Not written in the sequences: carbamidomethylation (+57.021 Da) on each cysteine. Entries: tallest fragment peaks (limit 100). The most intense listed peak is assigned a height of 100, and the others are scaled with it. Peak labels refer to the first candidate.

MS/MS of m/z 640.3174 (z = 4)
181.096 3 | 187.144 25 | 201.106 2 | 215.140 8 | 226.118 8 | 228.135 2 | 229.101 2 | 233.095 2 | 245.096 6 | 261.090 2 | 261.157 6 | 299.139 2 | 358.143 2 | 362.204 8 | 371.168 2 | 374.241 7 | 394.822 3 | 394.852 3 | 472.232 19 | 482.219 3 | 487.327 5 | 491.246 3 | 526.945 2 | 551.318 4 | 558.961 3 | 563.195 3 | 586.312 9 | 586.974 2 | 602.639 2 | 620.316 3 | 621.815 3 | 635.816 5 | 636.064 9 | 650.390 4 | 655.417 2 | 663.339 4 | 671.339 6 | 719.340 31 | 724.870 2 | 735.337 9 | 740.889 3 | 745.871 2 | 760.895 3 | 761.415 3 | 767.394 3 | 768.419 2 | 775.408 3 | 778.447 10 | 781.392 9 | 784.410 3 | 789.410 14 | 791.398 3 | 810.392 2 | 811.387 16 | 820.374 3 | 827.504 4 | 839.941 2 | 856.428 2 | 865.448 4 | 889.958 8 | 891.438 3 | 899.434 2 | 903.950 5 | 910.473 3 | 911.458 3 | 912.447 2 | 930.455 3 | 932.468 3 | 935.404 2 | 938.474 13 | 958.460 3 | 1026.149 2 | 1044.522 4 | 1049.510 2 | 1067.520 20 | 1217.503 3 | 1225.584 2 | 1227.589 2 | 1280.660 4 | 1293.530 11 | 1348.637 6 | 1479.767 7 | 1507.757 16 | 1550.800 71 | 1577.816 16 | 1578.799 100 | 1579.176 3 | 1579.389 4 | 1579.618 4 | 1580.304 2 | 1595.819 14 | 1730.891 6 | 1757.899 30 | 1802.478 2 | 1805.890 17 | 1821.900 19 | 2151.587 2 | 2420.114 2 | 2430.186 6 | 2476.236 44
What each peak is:
261.157	y2+
358.143	int(PME)
362.204	y3+
472.232	b4-NH3+
482.219	y8++
491.246	y4+
586.312	b5+
621.815	b12-NH3++
635.816	p-H2O++++
636.064	p-NH3++++
719.340	y6+
789.410	b16-H2O++
811.387	b8-NH3+
899.434	y8-CH4SO+
911.458	b18-H2O++
958.460	b9-NH3+
1507.757	b15-NH3+
1577.816	b16-H2O+
1578.799	b16-NH3+
1595.819	b16+
1821.900	b18-H2O+
2430.186	y23+
ID: QGFRPQGGFAGRPPAAPM[Oxidation]PMETNK, moderate, 70% or QGFRPQGGFAGRPPAAPMPM[Oxidation]ETNK, very low, 20%
The site of the modification is ambiguous.
Measured neutral mass: 2557.240 Da

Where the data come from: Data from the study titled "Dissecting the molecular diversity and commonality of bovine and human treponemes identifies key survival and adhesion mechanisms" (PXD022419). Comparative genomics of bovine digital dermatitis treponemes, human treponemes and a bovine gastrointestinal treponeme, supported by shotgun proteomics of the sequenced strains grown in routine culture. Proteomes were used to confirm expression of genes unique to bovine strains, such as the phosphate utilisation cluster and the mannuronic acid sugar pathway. The sample: organism: Treponema phagedenis; material: cell pellet. The digest was prepared with trypsin. Analysis was carried out on Q Exactive.